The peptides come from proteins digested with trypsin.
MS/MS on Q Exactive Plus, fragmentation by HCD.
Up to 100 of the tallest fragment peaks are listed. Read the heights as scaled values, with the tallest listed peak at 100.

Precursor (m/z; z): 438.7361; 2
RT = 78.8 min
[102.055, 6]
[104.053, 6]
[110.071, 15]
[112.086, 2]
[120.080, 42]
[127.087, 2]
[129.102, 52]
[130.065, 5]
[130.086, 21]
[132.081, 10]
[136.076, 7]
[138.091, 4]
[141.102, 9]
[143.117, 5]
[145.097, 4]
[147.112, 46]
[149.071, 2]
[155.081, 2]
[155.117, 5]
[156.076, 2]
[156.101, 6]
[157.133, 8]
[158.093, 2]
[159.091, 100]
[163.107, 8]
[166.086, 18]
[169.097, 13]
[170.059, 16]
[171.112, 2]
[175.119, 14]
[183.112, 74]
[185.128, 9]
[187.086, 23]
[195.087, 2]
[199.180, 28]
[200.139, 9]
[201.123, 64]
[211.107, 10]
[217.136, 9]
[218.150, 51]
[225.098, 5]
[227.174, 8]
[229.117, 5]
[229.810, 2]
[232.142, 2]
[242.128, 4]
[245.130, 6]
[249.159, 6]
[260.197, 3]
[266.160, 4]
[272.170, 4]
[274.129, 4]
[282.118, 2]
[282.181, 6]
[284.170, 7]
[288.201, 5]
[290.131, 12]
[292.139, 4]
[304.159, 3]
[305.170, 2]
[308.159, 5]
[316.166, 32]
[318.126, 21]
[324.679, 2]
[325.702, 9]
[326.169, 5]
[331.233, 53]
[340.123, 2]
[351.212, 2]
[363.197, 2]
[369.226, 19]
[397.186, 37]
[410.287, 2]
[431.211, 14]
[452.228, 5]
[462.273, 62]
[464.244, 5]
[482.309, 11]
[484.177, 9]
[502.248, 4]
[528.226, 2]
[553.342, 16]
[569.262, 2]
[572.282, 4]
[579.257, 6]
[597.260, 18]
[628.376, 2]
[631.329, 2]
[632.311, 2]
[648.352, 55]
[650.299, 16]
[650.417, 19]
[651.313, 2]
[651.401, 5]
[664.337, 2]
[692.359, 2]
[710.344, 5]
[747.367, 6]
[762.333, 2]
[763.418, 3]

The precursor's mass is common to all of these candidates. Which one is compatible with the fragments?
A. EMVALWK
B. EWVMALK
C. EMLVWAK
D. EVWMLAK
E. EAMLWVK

EVWMLAK, option D. For the b and y ions, the match counts are 1 for A, 4 for B, 2 for C, 7 for D and 1 for E.

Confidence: confident
Ions assigned:
* 102.055 = a1
* 104.053 = imm M
* 129.102 = y1-H2O
* 130.086 = y1-NH3
* 147.112 = y1
* 157.133 = internal LA-CO
* 159.091 = imm W
* 185.128 = internal LA
* 200.139 = y2-H2O
* 201.123 = a2
* 211.107 = b2-H2O
* 217.136 = internal ML-CO
* 218.150 = y2
* 229.117 = b2
* 245.130 = internal ML
* 290.131 = internal WM-CO
* 316.166 = y5-NH3^2
* 318.126 = internal WM
* 324.679 = y5^2
* 331.233 = y3
* 397.186 = b3-H2O
* 431.211 = internal WML
* 462.273 = y4
* 502.248 = internal WMLA
* 528.226 = b4-H2O
* 631.329 = y5-NH3
* 648.352 = y5